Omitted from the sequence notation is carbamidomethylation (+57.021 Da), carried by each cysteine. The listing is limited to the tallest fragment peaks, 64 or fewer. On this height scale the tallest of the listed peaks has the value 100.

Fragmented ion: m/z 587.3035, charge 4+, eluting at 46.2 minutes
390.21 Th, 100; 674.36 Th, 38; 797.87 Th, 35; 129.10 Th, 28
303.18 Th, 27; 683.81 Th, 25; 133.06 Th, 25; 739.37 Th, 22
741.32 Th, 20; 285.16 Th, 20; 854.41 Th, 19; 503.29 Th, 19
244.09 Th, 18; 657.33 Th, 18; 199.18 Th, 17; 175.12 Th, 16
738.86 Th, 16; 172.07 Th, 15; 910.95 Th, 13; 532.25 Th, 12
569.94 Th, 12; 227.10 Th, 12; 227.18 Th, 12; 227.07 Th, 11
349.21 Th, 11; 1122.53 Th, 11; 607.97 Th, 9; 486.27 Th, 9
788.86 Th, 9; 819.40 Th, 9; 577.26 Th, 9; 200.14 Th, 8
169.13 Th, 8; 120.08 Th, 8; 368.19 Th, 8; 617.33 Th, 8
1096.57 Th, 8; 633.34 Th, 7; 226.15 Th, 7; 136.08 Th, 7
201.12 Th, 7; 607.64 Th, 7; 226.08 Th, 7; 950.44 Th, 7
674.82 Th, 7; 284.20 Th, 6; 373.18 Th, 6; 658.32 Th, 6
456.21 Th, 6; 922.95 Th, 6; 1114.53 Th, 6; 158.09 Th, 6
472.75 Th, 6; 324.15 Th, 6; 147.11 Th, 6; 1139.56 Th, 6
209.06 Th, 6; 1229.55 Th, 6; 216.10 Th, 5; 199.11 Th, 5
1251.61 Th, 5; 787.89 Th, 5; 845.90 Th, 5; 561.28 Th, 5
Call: KPPYFEGMTAKPEPVGNISGAR - 0.99
PTMs: none
Molecular formula: C105H164N28O31S
Monoisotopic mass: 2345.1838 Da
Error: +0.5 ppm
Backbone bonds with an ion: 14 of 21
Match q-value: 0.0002
Protein's organism: Mycobacterium tuberculosis
Residues whose order the peaks leave open: K1-P2, P3-Y4, E6-G7, T9-A10, P12-E13, P14-V15, G20-A21
Fragment matches: imm. F at 120.08, imm. Y at 136.08, y1-NH3 at 158.09, y1 at 175.12, internal SGA at 216.10, b2 at 226.15, internal GNI at 285.16, y3 at 303.18, internal PEP at 324.15, internal PVGN at 368.19, y4-NH3 at 373.18, y4 at 390.21, b4 at 486.27, y5 at 503.29, y6 at 617.33, b5 at 633.34, y7-NH3 at 657.33, y7 at 674.36, b13++ at 738.86, b13++ isotope at 739.37, b7 at 819.40, b8 at 950.44, y11 at 1096.57, b10 at 1122.53
Probable co-eluting peptide: DQNGLLILDHDEHMRPDTTK, charge 4, m/z 587.79; its peaks: y1 at 147.11, b2 at 244.09, y3 at 349.21, y5 at 561.28, y9 at 1114.53, y10 at 1229.55

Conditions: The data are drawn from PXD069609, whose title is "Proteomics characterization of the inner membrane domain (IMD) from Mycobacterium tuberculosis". In terms of species, the sample is from Mycobacterium tuberculosis TBR27. Membrane fractions pelleted, SDS-PAGE short run, in-gel trypsin digestion; nanoLC on C18 column, 150 min gradient, Q Exactive DDA, HCD. The sample: material: inner membrane domain fraction; medium: Middlebrook 7H9 with OADC. For digestion, trypsin was used. Run on Q Exactive.